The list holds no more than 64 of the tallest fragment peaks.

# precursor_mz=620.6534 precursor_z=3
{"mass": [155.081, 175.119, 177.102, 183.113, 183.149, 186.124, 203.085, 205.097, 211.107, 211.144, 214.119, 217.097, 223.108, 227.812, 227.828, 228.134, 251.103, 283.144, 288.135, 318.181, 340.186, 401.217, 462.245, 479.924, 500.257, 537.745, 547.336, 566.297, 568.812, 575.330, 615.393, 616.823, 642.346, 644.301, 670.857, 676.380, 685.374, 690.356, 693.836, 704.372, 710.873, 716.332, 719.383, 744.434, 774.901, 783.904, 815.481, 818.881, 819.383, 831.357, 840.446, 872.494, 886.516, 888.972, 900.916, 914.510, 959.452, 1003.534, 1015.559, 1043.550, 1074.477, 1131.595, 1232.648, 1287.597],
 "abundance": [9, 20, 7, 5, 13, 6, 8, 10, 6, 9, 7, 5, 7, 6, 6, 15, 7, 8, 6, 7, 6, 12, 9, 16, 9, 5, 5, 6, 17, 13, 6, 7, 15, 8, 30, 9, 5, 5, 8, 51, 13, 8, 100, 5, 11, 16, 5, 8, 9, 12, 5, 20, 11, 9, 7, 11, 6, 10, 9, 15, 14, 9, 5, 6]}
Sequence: FGLYFTGAMGAEAIQKR
Confidence: 0.99
Modifications: none
Molecular formula: C85H130N22O23S
Calculated mass: 1858.9400 Da
Precursor error: -0.9 ppm
Share of listed intensity explained: 17%
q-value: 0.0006
Residues the ladder does not order: F1-G2, G7-A8, A13-K16
Assignments: 872.494 y8 | 175.119 y1 | 205.097 b2 | 1003.534 y9 | 1131.595 y11 | 616.823 y12(2+) | 177.102 a2 | 318.181 b3 | 566.297 y11(2+) | 615.393 y5 | 690.356 y13(2+) | 815.481 y7 | 744.434 y6 | 1232.648 y12

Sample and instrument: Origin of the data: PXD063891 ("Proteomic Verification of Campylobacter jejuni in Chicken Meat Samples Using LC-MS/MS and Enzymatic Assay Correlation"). Sample conditions: material: bacterial colonies isolated from retail chicken meat; medium: selective agar, microaerobic, 37 °C; extract: whole-cell lysate, in-gel trypsin digest. The proteins were cleaved with trypsin. Acquired on Orbitrap Exploris 240.